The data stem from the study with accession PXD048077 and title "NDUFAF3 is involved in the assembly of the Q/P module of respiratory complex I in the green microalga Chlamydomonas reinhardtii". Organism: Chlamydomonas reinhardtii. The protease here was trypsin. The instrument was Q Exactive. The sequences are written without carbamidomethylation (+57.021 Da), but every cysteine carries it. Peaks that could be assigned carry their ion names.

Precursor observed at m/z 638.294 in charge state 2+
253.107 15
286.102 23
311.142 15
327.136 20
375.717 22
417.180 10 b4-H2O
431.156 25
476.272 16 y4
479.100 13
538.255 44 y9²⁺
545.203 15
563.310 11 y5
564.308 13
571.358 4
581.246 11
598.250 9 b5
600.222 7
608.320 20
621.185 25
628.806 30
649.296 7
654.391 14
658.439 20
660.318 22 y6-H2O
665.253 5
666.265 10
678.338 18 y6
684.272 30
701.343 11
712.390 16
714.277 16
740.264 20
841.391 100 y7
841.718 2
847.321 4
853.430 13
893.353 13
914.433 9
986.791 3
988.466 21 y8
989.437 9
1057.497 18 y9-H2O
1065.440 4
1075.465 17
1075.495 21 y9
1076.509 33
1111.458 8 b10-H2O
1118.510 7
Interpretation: AESFYDSTVEK
ID confidence: almost certain
Molecular formula: C56H82N12O22 | Cleavages seen: 6 of 10 | Neutral mass: 1274.573 Da